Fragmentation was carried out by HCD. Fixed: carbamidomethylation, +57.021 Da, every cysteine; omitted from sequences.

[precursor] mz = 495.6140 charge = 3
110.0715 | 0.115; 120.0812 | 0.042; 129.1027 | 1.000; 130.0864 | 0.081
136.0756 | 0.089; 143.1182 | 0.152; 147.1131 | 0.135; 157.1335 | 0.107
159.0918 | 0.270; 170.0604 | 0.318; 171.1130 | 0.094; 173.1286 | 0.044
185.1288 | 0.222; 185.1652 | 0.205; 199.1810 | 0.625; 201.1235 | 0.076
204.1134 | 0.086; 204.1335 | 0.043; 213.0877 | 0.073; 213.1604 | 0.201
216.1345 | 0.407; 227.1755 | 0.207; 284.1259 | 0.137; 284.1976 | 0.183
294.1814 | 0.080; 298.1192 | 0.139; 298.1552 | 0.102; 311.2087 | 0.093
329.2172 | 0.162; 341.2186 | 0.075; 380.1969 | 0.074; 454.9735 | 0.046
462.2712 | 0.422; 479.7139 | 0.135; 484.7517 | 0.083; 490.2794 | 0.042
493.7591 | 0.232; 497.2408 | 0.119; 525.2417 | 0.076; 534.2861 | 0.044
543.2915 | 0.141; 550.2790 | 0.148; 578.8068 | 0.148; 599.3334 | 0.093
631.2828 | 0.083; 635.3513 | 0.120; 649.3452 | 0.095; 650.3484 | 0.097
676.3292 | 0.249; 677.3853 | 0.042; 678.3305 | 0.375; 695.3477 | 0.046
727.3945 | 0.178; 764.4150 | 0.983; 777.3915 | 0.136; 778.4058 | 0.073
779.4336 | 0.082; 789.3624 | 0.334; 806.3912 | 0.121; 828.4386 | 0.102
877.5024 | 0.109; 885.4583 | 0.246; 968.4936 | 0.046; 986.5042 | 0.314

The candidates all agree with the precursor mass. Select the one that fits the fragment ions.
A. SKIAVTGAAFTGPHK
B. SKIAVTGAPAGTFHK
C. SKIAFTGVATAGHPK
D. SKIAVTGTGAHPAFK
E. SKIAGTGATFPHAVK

Which one? D, SKIAVTGTGAHPAFK. Number of matched b and y ions: 10 for A, 10 for B, 6 for C, 14 for D and 6 for E.

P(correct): 0.99
Ion assignments: y1 +K at 147.1131, y2 +F at 294.1814, y4 +PA at 462.2712, y5 +H at 599.3334, y7 +GA at 727.3945, y8 +T at 828.4386, y9 +G at 885.4583, y10 +T at 986.5042, y10++ at 493.7591, y11++ +V at 543.2915, y12++ +A at 578.8068, y13++ +I at 635.3513, b2 +SK at 216.1345, b3 +I at 329.2172, y1-H2O at 129.1027, y1-NH3 at 130.0864, y10-H2O at 968.4936, y10-H2O++ at 484.7517, y11-H2O++ at 534.2861, b3-H2O at 311.2087, internal IAV at 284.1976, imm. H at 110.0715, imm. F at 120.0812